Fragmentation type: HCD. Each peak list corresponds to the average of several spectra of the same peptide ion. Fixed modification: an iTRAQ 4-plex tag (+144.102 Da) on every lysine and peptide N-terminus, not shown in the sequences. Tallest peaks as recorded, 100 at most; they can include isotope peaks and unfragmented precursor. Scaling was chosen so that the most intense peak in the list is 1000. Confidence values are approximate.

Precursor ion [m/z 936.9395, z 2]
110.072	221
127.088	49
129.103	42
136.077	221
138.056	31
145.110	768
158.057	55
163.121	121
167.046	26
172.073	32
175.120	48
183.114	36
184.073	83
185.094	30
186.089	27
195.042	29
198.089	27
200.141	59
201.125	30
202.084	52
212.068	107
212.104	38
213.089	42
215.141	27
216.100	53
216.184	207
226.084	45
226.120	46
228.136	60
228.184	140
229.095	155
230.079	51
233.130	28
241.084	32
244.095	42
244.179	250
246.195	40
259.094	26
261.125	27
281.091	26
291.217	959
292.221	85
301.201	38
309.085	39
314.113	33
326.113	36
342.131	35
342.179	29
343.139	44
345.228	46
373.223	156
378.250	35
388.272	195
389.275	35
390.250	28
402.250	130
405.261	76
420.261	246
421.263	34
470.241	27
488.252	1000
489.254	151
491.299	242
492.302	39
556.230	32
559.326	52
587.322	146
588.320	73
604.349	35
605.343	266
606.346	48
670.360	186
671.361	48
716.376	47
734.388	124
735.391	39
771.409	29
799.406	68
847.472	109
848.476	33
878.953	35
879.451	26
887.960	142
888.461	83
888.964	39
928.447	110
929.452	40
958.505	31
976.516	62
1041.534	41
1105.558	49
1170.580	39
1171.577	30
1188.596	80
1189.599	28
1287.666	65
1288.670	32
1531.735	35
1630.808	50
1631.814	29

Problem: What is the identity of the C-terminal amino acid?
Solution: It is lysine (K).

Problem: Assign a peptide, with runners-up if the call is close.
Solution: VEDVT[Phospho]EELENAEK
ID confidence: 0.99

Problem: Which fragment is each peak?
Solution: intact tag = 145.110 | int(NA) = 186.089 | int(EN-CO) = 216.100 | a1 = 216.184 | int(EN-H2O) = 226.084 | int(EE-H2O) = 241.084 | int(EN) = 244.095 | b1 = 244.179 | int(EE) = 259.094 | int(VT[Phospho]) = 281.091 | y1 = 291.217 | y1 iso1 = 292.221 | a2 = 345.228 | b2 = 373.223 | y2-H2O = 402.250 | y2 = 420.261 | y2 iso1 = 421.263 | b3-H2O = 470.241 | b3 = 488.252 | b3 iso1 = 489.254 | y3 = 491.299 | y3 iso1 = 492.302 | a4 = 559.326 | b4 = 587.322 | b4 iso1 = 588.320 | y4 = 605.343 | y4 iso1 = 606.346 | b5-H3PO4 = 670.360 | b5-H3PO4 iso1 = 671.361 | y5-H2O = 716.376 | y5 = 734.388 | y5 iso1 = 735.391 | b6-H3PO4 = 799.406 | y6 = 847.472 | y6 iso1 = 848.476 | parent-H3PO4++ = 887.960 | parent-H3PO4++ iso1 = 888.461 | parent-H3PO4++ iso2 = 888.964 | y7-H2O = 958.505 | y7 = 976.516 | b8-H3PO4 = 1041.534 | y8 = 1105.558 | b9-H3PO4 = 1170.580 | b9-H3PO4 iso1 = 1171.577 | y9-H3PO4 = 1188.596 | y9-H3PO4 iso1 = 1189.599 | y10-H3PO4 = 1287.666 | y10-H3PO4 iso1 = 1288.670 | y12-H3PO4 = 1531.735

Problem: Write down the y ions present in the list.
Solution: y1, y2, y3, y4, y5, y6, y7 and y8.